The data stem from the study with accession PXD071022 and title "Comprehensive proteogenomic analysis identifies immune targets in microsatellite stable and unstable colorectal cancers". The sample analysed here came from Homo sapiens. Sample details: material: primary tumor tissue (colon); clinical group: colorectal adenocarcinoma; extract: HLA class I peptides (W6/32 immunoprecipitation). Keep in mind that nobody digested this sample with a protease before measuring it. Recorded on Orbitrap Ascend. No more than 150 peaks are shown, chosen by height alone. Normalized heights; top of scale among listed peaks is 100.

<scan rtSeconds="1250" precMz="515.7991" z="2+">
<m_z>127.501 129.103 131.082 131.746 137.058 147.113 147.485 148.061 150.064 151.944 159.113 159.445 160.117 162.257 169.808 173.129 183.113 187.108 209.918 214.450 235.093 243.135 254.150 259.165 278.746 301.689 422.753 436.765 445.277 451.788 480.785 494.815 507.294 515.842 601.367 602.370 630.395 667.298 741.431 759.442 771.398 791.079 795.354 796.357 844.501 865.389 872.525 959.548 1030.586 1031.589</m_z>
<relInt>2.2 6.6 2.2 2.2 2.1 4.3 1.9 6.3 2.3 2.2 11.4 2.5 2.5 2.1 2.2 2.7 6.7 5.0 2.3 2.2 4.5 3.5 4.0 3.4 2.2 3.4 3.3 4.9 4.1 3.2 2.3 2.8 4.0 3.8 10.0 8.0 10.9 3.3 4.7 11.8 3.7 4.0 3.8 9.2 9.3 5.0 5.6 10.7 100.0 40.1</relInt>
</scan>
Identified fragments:
147.113  y1 +K
445.277  y4 +GQL
630.395  y6 +GK
759.442  y7 +E
872.525  y8 +L
436.765  y8^2
959.548  y9 +S
771.398  b8
129.103  y1-18
741.431  y7-18
254.150  b3-18
131.082  a2
507.294  precursor-17^2
1030.586  precursor
1031.589  precursor+i
Possible sequences: {"ASLEGKGQLK": "very strong"}
Mods: none
Molecular formula: C44H79N13O15
Calculated mass: 1029.5819 Da
Precursor mass error: +1.7 ppm
Intensity explained: 60%
Backbone bonds with an ion: 7 of 9
Protein's organism: Homo sapiens
Measured neutral mass: 1029.584 Da